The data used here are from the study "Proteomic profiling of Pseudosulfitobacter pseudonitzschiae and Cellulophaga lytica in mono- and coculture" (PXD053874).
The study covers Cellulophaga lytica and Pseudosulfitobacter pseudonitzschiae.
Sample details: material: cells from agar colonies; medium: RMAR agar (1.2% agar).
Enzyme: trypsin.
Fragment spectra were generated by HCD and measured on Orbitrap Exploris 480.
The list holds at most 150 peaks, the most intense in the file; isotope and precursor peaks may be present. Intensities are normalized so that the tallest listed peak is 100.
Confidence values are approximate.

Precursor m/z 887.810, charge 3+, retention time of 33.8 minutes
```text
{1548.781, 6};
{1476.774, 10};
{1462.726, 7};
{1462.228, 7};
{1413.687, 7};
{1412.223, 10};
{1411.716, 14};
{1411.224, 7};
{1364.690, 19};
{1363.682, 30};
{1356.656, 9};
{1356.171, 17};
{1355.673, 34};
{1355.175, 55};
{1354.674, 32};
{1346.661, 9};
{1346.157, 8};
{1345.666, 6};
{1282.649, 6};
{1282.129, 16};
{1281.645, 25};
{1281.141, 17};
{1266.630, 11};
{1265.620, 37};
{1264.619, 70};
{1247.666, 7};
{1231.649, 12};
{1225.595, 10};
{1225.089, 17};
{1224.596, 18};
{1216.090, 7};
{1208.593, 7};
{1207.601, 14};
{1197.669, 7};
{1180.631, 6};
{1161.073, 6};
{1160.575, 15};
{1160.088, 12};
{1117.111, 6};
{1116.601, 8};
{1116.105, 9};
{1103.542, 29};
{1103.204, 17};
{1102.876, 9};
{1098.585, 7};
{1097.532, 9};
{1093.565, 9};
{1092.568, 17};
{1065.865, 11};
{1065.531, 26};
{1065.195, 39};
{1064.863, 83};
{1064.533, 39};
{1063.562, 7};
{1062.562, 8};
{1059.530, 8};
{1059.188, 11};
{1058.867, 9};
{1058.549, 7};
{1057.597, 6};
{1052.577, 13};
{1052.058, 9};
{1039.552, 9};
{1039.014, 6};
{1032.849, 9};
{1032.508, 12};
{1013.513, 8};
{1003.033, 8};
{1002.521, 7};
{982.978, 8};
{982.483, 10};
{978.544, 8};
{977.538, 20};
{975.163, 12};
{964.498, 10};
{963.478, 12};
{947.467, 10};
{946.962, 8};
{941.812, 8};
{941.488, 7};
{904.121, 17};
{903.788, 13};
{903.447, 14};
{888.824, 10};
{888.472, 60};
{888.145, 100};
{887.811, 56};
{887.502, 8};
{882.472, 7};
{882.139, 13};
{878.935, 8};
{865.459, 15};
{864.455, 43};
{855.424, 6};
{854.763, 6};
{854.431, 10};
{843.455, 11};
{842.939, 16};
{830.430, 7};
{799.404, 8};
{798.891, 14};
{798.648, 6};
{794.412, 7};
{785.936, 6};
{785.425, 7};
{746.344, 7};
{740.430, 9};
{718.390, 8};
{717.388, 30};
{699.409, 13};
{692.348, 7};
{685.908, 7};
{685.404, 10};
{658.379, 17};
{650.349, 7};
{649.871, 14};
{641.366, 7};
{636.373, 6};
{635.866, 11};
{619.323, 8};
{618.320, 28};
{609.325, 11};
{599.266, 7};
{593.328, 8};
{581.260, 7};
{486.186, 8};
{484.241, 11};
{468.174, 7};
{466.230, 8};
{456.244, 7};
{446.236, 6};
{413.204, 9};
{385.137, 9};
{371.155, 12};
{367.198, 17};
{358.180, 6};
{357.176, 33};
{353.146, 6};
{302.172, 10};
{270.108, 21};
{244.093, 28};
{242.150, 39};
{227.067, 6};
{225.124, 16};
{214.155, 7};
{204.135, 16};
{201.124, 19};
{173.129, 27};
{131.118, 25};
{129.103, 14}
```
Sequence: SLTEKVGDKVQLVGDDLFVTNVER (0.99)
Modifications: none | Formula: C116H193N31O40 | Monoisotopic mass: 2660.4021 Da | Share of listed intensity explained: 36% | Cleavages seen: 16 of 23 | Source protein: Enolase (eno, F0RF21) | Position in protein: 302-325 | Species: Cellulophaga lytica | Residues the ladder does not order: S1-L2, G7-D8, K9-V10, T20-R24
What each peak is: 173.129 a(2), 201.124 b(2), 302.172 b(3), 413.204 b(4)-H2O, 593.328 b(11)++, 618.320 y(5), 619.323 y(5) isotope, 641.366 b(12)-NH3++, 649.871 b(12)++, 658.379 b(6), 699.409 b(13)++, 717.388 y(6), 718.390 y(6) isotope, 785.425 b(15)++, 794.412 y(14)-NH3++, 830.430 b(8), 842.939 b(16)++, 843.455 y(15)-H2O++, 864.455 y(7), 865.459 y(7) isotope, 882.139 p-NH3+++, 882.472 p-NH3+++ isotope, 887.811 p+++, 888.145 p+++ isotope, 964.498 b(18)-NH3++, 977.538 y(8), 978.544 y(8) isotope, 1002.521 y(18)++, 1052.058 y(19)++, 1057.597 b(10), 1092.568 y(9), 1093.565 y(9) isotope, 1116.105 y(20)++, 1116.601 y(20)++ isotope, 1117.111 y(20)++ 2nd isotope, 1180.631 y(21)++, 1207.601 y(10), 1264.619 y(11), 1265.620 y(11) isotope, 1266.630 y(11) 2nd isotope, 1345.666 y(12)-H2O, 1346.661 y(12)-H2O isotope, 1363.682 y(12), 1364.690 y(12) isotope, 1476.774 y(13)